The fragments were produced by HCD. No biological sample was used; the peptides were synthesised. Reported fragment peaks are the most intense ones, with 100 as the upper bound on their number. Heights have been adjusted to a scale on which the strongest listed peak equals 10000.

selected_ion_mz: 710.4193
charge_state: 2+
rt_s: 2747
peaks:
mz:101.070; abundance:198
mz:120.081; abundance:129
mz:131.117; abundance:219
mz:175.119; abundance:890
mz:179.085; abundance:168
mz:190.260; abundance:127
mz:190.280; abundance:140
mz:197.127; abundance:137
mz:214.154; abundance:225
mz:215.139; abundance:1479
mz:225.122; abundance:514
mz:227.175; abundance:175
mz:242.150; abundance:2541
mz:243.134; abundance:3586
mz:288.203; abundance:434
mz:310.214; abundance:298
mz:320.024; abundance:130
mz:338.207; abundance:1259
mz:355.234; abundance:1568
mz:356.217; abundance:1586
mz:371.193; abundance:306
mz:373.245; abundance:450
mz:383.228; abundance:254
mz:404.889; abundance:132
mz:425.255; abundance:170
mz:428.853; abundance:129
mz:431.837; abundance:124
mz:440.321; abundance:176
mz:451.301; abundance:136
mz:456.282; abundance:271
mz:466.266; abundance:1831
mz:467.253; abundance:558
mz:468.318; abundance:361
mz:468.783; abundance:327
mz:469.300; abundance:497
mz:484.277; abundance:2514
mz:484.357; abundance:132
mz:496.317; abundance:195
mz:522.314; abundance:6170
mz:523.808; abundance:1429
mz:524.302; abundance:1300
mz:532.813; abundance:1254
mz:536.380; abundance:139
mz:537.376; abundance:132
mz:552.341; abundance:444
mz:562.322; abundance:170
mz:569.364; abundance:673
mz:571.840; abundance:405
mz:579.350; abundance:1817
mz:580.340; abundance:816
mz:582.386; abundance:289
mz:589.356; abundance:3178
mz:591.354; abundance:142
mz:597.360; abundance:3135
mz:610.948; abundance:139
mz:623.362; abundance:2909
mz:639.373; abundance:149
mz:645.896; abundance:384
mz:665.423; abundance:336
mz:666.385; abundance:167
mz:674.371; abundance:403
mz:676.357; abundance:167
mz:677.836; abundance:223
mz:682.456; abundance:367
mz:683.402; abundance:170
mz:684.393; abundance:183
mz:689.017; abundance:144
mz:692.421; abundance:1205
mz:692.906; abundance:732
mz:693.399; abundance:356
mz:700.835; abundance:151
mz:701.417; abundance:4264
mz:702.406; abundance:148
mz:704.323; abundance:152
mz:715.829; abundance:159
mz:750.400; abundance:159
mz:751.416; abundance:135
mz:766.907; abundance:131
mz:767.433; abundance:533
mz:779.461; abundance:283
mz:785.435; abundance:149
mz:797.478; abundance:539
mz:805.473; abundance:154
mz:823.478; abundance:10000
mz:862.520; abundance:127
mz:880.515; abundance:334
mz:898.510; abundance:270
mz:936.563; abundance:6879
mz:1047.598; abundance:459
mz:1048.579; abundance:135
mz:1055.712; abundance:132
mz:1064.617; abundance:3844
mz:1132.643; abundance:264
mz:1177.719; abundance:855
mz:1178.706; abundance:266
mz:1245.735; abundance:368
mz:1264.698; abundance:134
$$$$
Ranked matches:
1. ELLQLLSTPHLR - 0.95
Elemental formula: C64H110N18O18
Calculated monoisotopic mass: 1418.8245 Da
Precursor error: -0.4 ppm
Matched intensity: 83%
Neutral mass: 1418.824 Da
Order taken from the database: L6-S7, P9-H10
Identified fragments:
ion	m/z
Imm-Q	101.070
y1	175.119
int. LQ-28	214.154
a2	215.139
b2-18	225.122
int. LL	227.175
int. LQ	242.150
b2	243.134
y2	288.203
b3-18	338.207
int. LLQ	355.234
b3	356.217
a4	456.282
b4-18	466.266
b4-17	467.253
int. LLQL	468.318
y8^2	468.783
b4	484.277
y4	522.314
y9-18^2	523.808
y9-17^2	524.302
y9^2	532.813
a5	569.364
b5-18	579.350
b5-17	580.340
y10^2	589.356
b5	597.360
y5	623.362
y11^2	645.896
precursor-18^2	701.417
b7-18	779.461
b7	797.478
y7-18	805.473
y7	823.478
b8-18	880.515
y8	936.563
y9-17	1047.598
y9	1064.617
b10	1132.643